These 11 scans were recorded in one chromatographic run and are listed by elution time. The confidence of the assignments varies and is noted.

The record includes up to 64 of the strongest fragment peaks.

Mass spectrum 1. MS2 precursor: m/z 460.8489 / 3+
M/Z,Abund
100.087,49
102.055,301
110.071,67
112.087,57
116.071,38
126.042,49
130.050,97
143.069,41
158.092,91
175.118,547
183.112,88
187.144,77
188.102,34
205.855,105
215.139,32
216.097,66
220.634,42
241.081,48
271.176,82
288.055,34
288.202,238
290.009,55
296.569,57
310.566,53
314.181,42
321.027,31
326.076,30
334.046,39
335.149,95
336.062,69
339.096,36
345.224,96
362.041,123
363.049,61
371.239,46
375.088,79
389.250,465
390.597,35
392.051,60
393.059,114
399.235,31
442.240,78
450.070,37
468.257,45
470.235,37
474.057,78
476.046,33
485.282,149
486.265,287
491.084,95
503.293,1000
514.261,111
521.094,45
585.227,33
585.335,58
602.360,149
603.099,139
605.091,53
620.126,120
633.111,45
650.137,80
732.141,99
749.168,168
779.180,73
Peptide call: SNHEEEVNTLR with an iron(III) ion in place of three protons (+52.911 Da) (unlocalised)
Reliability: highly likely
Labelled peaks: y1 = 175.118, y2 = 288.202, y3 = 389.250, y4 = 503.293, y5 = 602.360, b4 = 521.094, b5 = 650.137, b6 = 779.180, y1-NH3 = 158.092, y2-NH3 = 271.176, y3-H2O = 371.239, y4-H2O = 485.282, y4-NH3 = 486.265, y5-NH3 = 585.335, b5-NH3 = 633.111, internal TL-CO = 187.144, internal NT-CO = 188.102, internal TL = 215.139, internal NT = 216.097, imm(E) = 102.055, imm(H) = 110.071, imm(R-NH3) = 112.087

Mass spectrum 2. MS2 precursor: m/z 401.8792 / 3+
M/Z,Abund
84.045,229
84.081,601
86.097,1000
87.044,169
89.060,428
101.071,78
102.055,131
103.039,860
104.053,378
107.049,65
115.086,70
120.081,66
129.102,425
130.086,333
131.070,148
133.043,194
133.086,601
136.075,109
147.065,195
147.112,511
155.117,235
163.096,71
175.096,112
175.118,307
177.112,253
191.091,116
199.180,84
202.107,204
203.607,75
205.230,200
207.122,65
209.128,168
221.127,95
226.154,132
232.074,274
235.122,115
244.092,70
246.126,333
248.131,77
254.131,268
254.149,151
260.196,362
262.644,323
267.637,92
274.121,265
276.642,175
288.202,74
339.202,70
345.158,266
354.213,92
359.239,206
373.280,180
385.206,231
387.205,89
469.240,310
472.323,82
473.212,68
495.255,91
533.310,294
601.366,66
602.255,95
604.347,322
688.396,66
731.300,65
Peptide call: [Delta:H(2)C(2)]-AKQDMAC[Carbamidomethyl]LLK
Reliability: highly likely
Backbone bonds with an ion: 8 of 9
Labelled peaks: y1 = 147.112, y2 = 260.196, y3 = 373.280, y4 = 533.310, y5 = 604.347, b2 = 226.154, b3 = 354.213, b4 = 469.240, b4²⁺ = 235.122, y1-H2O = 129.102, y1-NH3 = 130.086, b2-NH3 = 209.128, internal AC[Carbamidomethyl]L = 345.158, internal C[Carbamidomethyl]LL = 387.205, imm(Q-NH3) = 84.045, imm(K-NH3) = 84.081, imm(L/I) = 86.097, imm(Q) = 101.071, imm(M) = 104.053, imm(C(cam)) = 133.043

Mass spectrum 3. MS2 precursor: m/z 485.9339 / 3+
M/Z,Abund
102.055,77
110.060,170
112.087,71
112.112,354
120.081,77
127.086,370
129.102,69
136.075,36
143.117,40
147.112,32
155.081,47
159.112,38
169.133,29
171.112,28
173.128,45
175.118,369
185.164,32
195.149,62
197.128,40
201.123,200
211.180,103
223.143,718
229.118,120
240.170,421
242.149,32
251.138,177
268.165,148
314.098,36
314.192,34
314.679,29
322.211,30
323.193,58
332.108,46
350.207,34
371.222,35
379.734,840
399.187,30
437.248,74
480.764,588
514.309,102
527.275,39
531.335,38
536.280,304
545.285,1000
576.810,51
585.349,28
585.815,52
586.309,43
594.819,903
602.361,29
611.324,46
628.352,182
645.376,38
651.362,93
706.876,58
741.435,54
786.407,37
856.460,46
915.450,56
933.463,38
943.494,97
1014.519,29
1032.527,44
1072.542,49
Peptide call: [Delta:H(2)C(2)]-QLVESDINSLRR
Reliability: highly likely
Backbone bonds with an ion: 9 of 11
Labelled peaks: y1 = 175.118, y4 = 531.335, y5 = 645.376, y5²⁺ = 323.193, y6²⁺ = 379.734, y7²⁺ = 437.248, y8²⁺ = 480.764, y9²⁺ = 545.285, y10²⁺ = 594.819, y11²⁺ = 651.362, b1 = 155.081, b2 = 268.165, y2-NH3 = 314.192, y4-NH3 = 514.309, y5-NH3 = 628.352, y5-NH3²⁺ = 314.679, y6-NH3 = 741.435, y6-NH3²⁺ = 371.222, y7-NH3 = 856.460, y8-NH3 = 943.494, y9-NH3 = 1072.542, y9-H2O²⁺ = 536.280, y10-H2O²⁺ = 585.815, y10-NH3²⁺ = 586.309, b2-NH3 = 251.138, b3-NH3 = 350.207, a1 = 127.086, a2 = 240.170, internal SL-CO = 173.128, internal SL = 201.123, internal VE = 229.118, internal ESD-H2O = 314.098, internal ESD = 332.108, imm(E) = 102.055, imm(R-NH3) = 112.087

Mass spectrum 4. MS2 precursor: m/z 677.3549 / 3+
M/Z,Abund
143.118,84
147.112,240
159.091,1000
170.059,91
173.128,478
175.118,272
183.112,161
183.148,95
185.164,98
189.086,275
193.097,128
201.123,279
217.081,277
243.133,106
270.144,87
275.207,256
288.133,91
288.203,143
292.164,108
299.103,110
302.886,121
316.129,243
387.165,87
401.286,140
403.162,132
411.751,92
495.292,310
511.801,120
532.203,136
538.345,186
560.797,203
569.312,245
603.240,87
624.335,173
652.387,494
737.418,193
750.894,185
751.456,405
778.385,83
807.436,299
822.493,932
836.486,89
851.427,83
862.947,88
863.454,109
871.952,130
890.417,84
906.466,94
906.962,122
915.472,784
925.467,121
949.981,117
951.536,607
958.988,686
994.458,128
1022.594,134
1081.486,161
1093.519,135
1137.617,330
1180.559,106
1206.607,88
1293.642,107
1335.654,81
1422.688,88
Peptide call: LSSELNH[Carbamidomethyl]VQEVLEGYKK
Reliability: more likely than not
Alternative assignments: LSSELNHVQE[Carbamidomethyl]VLEGYKK, less likely
Labelled peaks (first sequence): y1 = 147.112, y2 = 275.207, y4 = 495.292, y5 = 624.335, y6 = 737.418, y7 = 836.486, y12²⁺ = 750.894, y13²⁺ = 807.436, y14²⁺ = 871.952, y15²⁺ = 915.472, y16²⁺ = 958.988, b2 = 201.123, b11 = 1293.642, y14-H2O²⁺ = 862.947, y15-H2O²⁺ = 906.466, y15-NH3²⁺ = 906.962, y16-H2O²⁺ = 949.981, b2-H2O = 183.112, b3-H2O = 270.144, a2 = 173.128, y14-H2O²⁺ 13C = 863.454

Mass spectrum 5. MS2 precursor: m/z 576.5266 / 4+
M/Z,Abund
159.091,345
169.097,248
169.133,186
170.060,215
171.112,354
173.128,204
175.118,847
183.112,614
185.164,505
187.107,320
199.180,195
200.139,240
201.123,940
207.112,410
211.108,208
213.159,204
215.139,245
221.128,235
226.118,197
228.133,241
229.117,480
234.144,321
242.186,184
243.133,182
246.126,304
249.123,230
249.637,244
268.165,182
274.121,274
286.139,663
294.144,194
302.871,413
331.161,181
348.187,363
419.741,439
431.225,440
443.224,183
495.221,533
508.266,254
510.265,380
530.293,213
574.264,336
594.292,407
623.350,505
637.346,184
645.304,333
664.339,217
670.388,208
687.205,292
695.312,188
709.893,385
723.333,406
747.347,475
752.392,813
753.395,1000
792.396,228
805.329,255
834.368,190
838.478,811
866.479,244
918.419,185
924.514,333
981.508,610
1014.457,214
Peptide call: AKQDMAC[Carbamidomethyl]LLKEYQEVM[Oxidation]NSK as its M+1 isotope
Reliability: almost certain
Elemental formula: C96H160N26O33S3; Backbone bonds with an ion: 12 of 18
Labelled peaks: y2 = 234.144, y3 = 348.187, y4 = 495.221, y5 = 594.292, y6 = 723.333, y8 = 1014.457, b2 = 200.139, b4 = 443.224, b5 = 574.264, b6 = 645.304, b7 = 805.329, b8 = 918.419, y3-NH3 = 331.161, y4-CH4SO = 431.225, y5-CH4SO = 530.293, y7-NH3 = 834.368, b2-NH3 = 183.112

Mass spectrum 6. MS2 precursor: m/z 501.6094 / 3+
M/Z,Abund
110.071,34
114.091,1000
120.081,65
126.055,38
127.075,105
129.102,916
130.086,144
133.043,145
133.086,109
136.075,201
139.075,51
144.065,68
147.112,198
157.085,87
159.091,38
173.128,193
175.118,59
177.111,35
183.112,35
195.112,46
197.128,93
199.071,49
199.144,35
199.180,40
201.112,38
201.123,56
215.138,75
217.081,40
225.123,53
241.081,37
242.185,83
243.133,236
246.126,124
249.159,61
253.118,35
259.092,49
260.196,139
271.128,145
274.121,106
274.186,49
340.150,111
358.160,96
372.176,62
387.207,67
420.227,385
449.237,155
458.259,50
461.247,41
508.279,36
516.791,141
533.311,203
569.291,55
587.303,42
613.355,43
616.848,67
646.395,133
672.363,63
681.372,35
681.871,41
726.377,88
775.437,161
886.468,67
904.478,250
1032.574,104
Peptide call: [Acetyl]-VESLKEELIC[Carbamidomethyl]LK
Reliability: about even
Alternative assignments: [Acetyl]-VESLKEELLC[Carbamidomethyl]LK, about even
Labelled peaks (first sequence): y1 = 147.112, y2 = 260.196, y3 = 420.227, y4 = 533.311, y5 = 646.395, y6 = 775.437, y7 = 904.478, y8 = 1032.574, y8²⁺ = 516.791, y10²⁺ = 616.848, y11²⁺ = 681.372, b2 = 271.128, b3 = 358.160, y1-H2O = 129.102, y1-NH3 = 130.086, y2-H2O = 242.185, y7-H2O = 886.468, y8-NH3²⁺ = 508.279, y11-H2O²⁺ = 672.363, b2-H2O = 253.118, b3-H2O = 340.150, a1 = 114.091, a2 = 243.133, internal SL-CO = 173.128, internal SL-H2O = 183.112, internal ES-H2O = 199.071, internal SL = 201.123, internal ES = 217.081, internal EE-H2O = 241.081, internal IC[Carbamidomethyl]-CO = 246.126, internal EE = 259.092, internal IC[Carbamidomethyl] = 274.121, internal EEL = 372.176, internal LIC[Carbamidomethyl] = 387.207, internal ESLK = 458.259, imm(C(cam)) = 133.043, y11²⁺ 13C = 681.871

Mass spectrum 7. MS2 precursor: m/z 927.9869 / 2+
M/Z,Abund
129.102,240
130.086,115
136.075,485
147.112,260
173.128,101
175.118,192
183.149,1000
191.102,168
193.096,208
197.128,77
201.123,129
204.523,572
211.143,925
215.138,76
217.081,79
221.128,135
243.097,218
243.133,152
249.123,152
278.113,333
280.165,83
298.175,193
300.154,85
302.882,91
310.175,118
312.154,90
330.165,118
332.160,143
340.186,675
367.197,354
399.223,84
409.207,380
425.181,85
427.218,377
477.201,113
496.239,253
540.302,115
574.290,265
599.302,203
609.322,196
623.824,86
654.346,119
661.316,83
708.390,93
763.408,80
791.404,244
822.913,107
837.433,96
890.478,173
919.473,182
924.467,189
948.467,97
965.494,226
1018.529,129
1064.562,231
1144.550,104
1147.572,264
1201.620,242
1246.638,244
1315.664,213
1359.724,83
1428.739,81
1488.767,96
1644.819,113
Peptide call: [Delta:H(2)C(2)]-LASELNHVQEVLEGYK
Reliability: more likely than not
Labelled peaks: y1 = 147.112, y2 = 310.175, y3 = 367.197, y4 = 496.239, y5 = 609.322, y6 = 708.390, y7 = 837.433, y8 = 965.494, y9 = 1064.562, y10 = 1201.620, y11 = 1315.664, y12 = 1428.739, y14 = 1644.819, y14²⁺ = 822.913, b2 = 211.143, b3 = 298.175, b4 = 427.218, b5 = 540.302, b6 = 654.346, b7 = 791.404, b8 = 890.478, b9 = 1018.529, b10 = 1147.572, b10²⁺ = 574.290, b11 = 1246.638, b11²⁺ = 623.824, b12 = 1359.724, b13 = 1488.767, y1-H2O = 129.102, y1-NH3 = 130.086, y8-NH3 = 948.467, b3-H2O = 280.165, b4-H2O = 409.207, a2 = 183.149, a4 = 399.223, a7 = 763.408, p-NH3²⁺ = 919.473, internal EL-CO = 215.138, internal SE = 217.081, internal EL = 243.133, internal LEG = 300.154, internal SEL-H2O = 312.154, internal SEL = 330.165, imm(Y) = 136.075

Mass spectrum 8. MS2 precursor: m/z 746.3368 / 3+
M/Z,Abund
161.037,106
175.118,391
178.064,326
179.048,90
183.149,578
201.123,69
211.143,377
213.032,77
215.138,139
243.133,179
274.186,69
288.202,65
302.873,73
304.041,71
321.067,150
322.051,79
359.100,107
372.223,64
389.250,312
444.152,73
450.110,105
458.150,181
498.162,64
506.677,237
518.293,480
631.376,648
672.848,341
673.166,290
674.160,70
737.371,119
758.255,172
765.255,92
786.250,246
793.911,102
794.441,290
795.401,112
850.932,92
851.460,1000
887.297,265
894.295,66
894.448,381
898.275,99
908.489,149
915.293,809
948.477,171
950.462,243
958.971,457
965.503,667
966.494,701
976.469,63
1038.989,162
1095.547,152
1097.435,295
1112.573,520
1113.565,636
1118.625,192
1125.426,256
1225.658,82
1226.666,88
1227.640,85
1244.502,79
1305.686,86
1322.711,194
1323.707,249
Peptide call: C[Carbamidomethyl]C[Carbamidomethyl]ESNLEPLFNGYIETLR, carrying a sodium ion in place of a proton (+21.982 Da) at an undetermined site
Reliability: highly likely
Labelled peaks: y1 = 175.118, y2 = 288.202, y3 = 389.250, y4 = 518.293, y5 = 631.376, y6 = 794.441, y7 = 851.460, y8 = 965.503, y9 = 1112.573, y10 = 1225.658, y11 = 1322.711, y12²⁺ = 737.371, y13²⁺ = 793.911, y14²⁺ = 850.932, y15²⁺ = 894.448, y16²⁺ = 958.971, y17²⁺ = 1038.989, b2 = 321.067, b3 = 450.110, b7 = 915.293, b9 = 1125.426, y3-NH3 = 372.223, y8-NH3 = 948.477, y9-NH3 = 1095.547, y11-NH3 = 1305.686, y16-NH3²⁺ = 950.462, b7-NH3 = 898.275, a7 = 887.297, a9 = 1097.435, internal PL-CO = 183.149, internal PL = 211.143, internal TL = 215.138, internal IE = 243.133, y10 13C = 1226.666, y11 13C = 1323.707

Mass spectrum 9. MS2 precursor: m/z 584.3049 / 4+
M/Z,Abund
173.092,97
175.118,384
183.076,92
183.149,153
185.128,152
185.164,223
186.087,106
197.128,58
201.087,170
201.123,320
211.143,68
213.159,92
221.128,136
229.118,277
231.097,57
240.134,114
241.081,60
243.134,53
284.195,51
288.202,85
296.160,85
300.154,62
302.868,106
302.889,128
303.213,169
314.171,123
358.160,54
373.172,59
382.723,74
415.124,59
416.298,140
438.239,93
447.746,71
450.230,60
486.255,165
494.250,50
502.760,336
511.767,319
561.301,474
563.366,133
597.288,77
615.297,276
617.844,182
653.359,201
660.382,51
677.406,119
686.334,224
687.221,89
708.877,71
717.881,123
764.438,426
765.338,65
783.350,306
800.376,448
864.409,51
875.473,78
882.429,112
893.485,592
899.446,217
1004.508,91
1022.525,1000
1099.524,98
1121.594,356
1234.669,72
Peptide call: [Acetyl]-KSDLEANVEALVEESSFLRR
Reliability: about even
Labelled peaks: y1 = 175.118, y7²⁺ = 447.746, b3 = 373.172, b4 = 486.255, b5 = 615.297, b6 = 686.334, b7 = 800.376, b8 = 899.446, b8²⁺ = 450.230, b10 = 1099.524, b2-H2O = 240.134, b5-H2O = 597.288, b7-NH3 = 783.350, internal ALV = 284.195, internal LEA-H2O = 296.160, internal VEA = 300.154, internal LEA = 314.171, internal DLE = 358.160

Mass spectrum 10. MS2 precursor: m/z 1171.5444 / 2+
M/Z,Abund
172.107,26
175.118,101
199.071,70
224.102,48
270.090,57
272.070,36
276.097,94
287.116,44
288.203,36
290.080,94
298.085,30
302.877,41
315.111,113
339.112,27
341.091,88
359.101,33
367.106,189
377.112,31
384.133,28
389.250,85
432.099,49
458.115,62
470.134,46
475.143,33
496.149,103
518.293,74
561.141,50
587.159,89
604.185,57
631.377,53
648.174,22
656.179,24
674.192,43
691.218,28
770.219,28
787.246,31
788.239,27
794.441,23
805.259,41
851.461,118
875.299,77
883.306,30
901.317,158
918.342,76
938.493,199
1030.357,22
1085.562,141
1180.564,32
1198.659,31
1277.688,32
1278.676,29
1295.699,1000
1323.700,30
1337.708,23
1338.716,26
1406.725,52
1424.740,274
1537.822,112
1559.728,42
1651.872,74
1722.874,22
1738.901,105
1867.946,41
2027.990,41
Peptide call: [Delta:H(2)C(2)]-QC[Carbamidomethyl]C[Carbamidomethyl]ESNLEPLFSGYIETLR
Reliability: more likely than not
Labelled peaks: y1 = 175.118, y2 = 288.203, y3 = 389.250, y4 = 518.293, y5 = 631.377, y6 = 794.441, y7 = 851.461, y8 = 938.493, y9 = 1085.562, y11 = 1295.699, y12 = 1424.740, y13 = 1537.822, y14 = 1651.872, y15 = 1738.901, y16 = 1867.946, y17 = 2027.990, b2 = 315.111, b3 = 475.143, b4 = 604.185, b5 = 691.218, b6 = 805.259, b7 = 918.342, y11-H2O = 1277.688, y11-NH3 = 1278.676, y12-H2O = 1406.725, b2-NH3 = 298.085, b3-NH3 = 458.115, b4-NH3 = 587.159, b5-NH3 = 674.192, b6-H2O = 787.246, b6-NH3 = 788.239, b7-NH3 = 901.317, b8-NH3 = 1030.357, a2 = 287.116, internal C[Carbamidomethyl]E-H2O = 272.070, internal C[Carbamidomethyl]E = 290.080, internal C[Carbamidomethyl]ES-H2O = 359.101, internal C[Carbamidomethyl]ES = 377.112

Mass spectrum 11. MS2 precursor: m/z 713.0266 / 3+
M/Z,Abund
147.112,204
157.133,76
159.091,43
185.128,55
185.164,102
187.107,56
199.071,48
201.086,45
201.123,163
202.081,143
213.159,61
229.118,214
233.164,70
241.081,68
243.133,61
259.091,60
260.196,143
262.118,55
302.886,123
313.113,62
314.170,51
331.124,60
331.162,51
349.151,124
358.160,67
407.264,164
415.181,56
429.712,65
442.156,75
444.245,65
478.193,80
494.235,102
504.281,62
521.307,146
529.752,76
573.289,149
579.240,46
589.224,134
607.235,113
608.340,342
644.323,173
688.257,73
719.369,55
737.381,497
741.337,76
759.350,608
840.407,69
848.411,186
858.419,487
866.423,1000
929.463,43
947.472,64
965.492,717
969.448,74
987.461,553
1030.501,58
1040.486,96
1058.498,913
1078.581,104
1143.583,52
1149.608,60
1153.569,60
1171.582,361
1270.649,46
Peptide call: KSDLEAN[Deamidated]VEALVEESSFLR
Reliability: almost certain
Elemental formula: C92H149N23O35; Backbone bonds with an ion: 10 of 18
Labelled peaks: b3 = 331.162, b4 = 444.245, b5 = 573.289, b6 = 644.323, b7 = 759.350, b8 = 858.419, b8²⁺ = 429.712, b9 = 987.461, b9²⁺ = 494.235, b10 = 1058.498, b10²⁺ = 529.752, b11 = 1171.582, b12 = 1270.649, b7-H2O = 741.337, b8-H2O = 840.407, b9-H2O = 969.448, b10-H2O = 1040.486, b11-H2O = 1153.569, a10 = 1030.501, a11 = 1143.583, internal LEA = 314.170, internal DLE = 358.160, internal EAN[Deamidated]V = 415.181

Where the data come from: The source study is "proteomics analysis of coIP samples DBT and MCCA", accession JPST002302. Sampled organism(s): Mus musculus. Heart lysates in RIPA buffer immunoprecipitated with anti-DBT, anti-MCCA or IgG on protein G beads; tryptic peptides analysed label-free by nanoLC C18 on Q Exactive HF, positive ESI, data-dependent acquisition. The sample: treatment: anti-MCCA antibody pull-down. Digestion enzyme: trypsin. Fragmented using HCD.